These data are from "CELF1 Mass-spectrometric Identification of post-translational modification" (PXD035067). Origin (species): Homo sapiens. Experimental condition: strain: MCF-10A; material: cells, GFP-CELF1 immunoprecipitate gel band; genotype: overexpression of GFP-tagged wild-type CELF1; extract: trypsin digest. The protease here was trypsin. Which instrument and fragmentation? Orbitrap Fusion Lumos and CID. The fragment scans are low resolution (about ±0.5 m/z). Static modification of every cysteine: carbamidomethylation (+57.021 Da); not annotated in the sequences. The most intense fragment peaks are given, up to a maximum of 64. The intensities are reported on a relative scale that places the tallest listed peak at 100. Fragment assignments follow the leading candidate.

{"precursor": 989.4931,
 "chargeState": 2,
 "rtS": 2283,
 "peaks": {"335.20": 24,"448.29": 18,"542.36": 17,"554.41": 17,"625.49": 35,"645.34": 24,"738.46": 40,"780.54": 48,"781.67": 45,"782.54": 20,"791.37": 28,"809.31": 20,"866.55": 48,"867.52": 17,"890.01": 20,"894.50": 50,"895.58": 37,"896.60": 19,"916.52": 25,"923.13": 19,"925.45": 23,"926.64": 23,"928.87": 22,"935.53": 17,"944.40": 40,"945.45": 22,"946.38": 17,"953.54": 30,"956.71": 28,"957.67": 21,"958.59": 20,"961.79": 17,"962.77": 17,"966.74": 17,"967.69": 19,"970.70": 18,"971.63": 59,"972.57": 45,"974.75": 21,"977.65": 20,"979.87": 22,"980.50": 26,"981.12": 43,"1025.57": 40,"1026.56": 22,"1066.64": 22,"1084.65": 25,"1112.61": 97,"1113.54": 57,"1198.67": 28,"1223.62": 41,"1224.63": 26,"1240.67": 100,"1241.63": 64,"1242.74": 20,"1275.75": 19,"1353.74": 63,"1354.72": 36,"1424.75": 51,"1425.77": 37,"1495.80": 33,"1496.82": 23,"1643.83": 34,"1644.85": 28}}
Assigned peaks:
| m/z | ion |
|---|---|
| 335.20 | y3 |
| 448.29 | y4 |
| 780.54 | y7 |
| 894.50 | y8 |
| 1025.57 | y9 |
| 1112.61 | y10 |
| 1240.67 | y11 |
| 1353.74 | y12 |
| 1424.75 | y13 |
| 1495.80 | y14 |
| 554.41 | b6 |
| 625.49 | b7 |
| 738.46 | b8 |
| 866.55 | b9 |
| 953.54 | b10 |
| 1084.65 | b11 |
| 1198.67 | b12 |
| 1643.83 | b16 |
| 935.53 | b10-H2O |
| 1066.64 | b11-H2O |
| 980.50 | prec-H2O^2 |
| 867.52 | b9 isotope |
| 895.58 | y8 isotope |
| 1026.56 | y9 isotope |
| 1113.54 | y10 isotope |
| 1241.63 | y11 isotope |
| 1354.72 | y12 isotope |
| 1425.77 | y13 isotope |
| 1496.82 | y14 isotope |
| 1644.85 | b16 isotope |
Proposed peptide: PVSAQAAIQSMNGFQIGMK, probability 99%
Modifications: none; Molecular formula: C85H140N24O26S2; Monoisotopic mass: 1976.9812 Da; Precursor mass error: -4.8 ppm; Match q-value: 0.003; From protein: CUGBP Elav-like family member 1 (CELF1, Q92879); Position in protein: 452-470; Protein's organism: Homo sapiens; Observed mass: 1976.972 Da; Cleavage: one end was not made by the enzyme; Order not shown by the fragments: P1-Q5, G13-Q15, G17-K19